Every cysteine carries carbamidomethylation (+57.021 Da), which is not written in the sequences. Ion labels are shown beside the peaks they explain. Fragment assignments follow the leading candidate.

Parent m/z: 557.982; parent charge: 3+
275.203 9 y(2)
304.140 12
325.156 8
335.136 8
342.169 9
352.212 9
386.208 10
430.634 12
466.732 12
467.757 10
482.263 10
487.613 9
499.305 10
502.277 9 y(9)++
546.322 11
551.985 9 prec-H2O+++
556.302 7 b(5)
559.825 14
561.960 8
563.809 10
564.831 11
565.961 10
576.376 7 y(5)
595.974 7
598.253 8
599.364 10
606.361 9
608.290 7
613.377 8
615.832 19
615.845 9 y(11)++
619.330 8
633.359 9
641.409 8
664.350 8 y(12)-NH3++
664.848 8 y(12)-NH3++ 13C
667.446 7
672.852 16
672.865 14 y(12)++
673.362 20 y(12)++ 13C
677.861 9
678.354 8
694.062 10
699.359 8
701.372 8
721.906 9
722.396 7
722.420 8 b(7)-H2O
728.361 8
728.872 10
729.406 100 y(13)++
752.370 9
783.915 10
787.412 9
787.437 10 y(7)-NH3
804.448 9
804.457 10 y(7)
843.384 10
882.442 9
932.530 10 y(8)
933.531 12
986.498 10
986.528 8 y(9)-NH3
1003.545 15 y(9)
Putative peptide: TLLNNIAQNNSTLKK
P(correct): 99%
Protein: Regulator of RpoS (NEF87_003763, A0ABY6HVV7) | Position in protein: 208-222 | Species: Candidatus Lokiarchaeum | Measured neutral mass: 1670.924 Da | Order not fixed by the main ion series: T1-L2, S11-L13

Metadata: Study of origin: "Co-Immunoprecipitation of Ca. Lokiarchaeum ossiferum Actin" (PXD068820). Source species: Candidatus Lokiarchaeum ossiferum. Recorded for this sample: material: formaldehyde-crosslinked cell lysate; treatment: anti-Lokiactin antibody pull-down; extract: immunoprecipitation, on-bead digest. Protein cleavage by trypsin. Recorded on timsTOF HT.